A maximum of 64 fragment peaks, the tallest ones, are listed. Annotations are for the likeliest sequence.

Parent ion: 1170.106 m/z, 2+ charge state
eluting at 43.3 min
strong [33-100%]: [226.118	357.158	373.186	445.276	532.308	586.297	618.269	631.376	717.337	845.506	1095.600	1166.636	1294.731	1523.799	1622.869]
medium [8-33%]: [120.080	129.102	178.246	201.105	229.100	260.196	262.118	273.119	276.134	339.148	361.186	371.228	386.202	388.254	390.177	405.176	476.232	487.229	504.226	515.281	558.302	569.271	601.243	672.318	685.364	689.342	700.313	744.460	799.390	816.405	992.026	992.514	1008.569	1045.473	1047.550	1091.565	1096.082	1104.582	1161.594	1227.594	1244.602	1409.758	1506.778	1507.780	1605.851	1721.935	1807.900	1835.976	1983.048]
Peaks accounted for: y2 +LK (260.196), y3 +Q (388.254), y4 +G (445.276), y5 +S (532.308), y6 +V (631.376), y7 +L (744.460), y8 +T (845.506), y9 +Y (1008.569), y10 +S (1095.600), y11 +A (1166.636), y12 +K (1294.731), y13 +D (1409.758), y14 +N (1523.799), y15 +V (1622.869), y16 +V (1721.935), y17 +N (1835.976), y18 +F (1983.048), y18^2 (992.026), y20^2 +PQ (1104.582), b2 +MP (229.100), b3 +Q (357.158), b4 +F (504.226), b5 +N (618.269), b6 +V (717.337), b7 +V (816.405), b9 +ND (1045.473), b11 +KA (1244.602), b16 (1807.900), y1-H2O (129.102), y3-NH3 (371.228), y5-NH3 (515.281), y14-NH3 (1506.778), y15-NH3 (1605.851), y19-NH3^2 (1047.550), b3-H2O (339.148), b5-NH3 (601.243), b6-NH3 (700.313), a2 (201.105), a4 (476.232), a6 (689.342), precursor-NH3^2 (1161.594), internal PQ (226.118), internal FN (262.118), internal SGQ (273.119), internal QF (276.134), internal FNV (361.186), internal PQF (373.186), internal SGQL (386.202), internal QFN (390.177), internal PQFN (487.229), internal PQFNV (586.297), internal PQFNVV (685.364), Imm-F (120.080), y14-NH3 M+1 (1507.780)
Interpretation: MPQFNVVNDKASYTLVSGQLK, confident, 99%
Formula: C104H167N27O32S; Monoisotopic mass: 2338.1991 Da; Intensity explained: 92%; Backbone bonds with an ion: 19 of 20; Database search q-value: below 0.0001

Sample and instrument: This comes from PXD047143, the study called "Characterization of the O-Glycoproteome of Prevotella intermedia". The sample originates from Prevotella intermedia ATCC 25611 = DSM 20706. Recorded for this sample: strain: ATCC 25611. Digestion: trypsin. The mass spectrometer used for acquisition was Orbitrap Fusion Lumos.